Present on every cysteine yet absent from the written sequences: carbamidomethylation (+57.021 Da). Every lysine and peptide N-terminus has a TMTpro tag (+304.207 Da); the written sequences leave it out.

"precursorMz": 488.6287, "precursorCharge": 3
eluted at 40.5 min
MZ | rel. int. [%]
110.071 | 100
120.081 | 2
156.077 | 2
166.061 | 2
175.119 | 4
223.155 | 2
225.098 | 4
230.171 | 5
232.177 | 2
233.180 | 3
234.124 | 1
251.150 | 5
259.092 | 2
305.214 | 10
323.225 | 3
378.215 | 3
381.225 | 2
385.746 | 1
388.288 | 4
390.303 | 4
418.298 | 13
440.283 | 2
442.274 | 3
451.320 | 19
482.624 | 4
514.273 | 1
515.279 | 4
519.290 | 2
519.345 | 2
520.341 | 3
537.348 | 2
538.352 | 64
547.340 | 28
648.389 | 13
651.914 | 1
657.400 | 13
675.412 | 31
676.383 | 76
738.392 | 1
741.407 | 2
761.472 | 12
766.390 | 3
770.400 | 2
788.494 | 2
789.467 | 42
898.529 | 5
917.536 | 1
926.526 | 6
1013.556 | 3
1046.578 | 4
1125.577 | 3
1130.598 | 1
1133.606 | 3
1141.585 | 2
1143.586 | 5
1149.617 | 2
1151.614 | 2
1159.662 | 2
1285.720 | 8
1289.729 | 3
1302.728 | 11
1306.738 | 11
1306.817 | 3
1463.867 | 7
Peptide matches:
1) LEELHSK: favoured, 65%
2) IEEIHSK: outside chance, 35%
The I/L forms fit the peaks equally well.
Measured neutral mass: 1462.864 Da
Peak assignments, assuming the first:
110.071,immonium H
223.155,internal-LH-CO
225.098,internal-HS
251.150,internal-LH
259.092,internal-EE
305.214,whole tag
385.746,y4-H2O++
390.303,a1+
418.298,b1+
451.320,y1+
482.624,prec-H2O+++
515.279,y6-NH3++
519.345,a2+
520.341,y2-H2O+
538.352,y2+
547.340,b2+
648.389,a3+
657.400,y3-H2O+
675.412,y3+
676.383,b3+
761.472,a4+
788.494,y4+
789.467,b4+
898.529,a5+
917.536,y5+
926.526,b5+
1013.556,b6+
1046.578,y6+
1463.867,prec+

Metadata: Species of origin: Rattus norvegicus. Sample conditions: material: hippocampus; time: aged (70 weeks old at start); tmt mix: ethanol gavage and water gavage rats; fraction: 2. Protein cleavage by trypsin. The mass spectrometer was Q Exactive HF.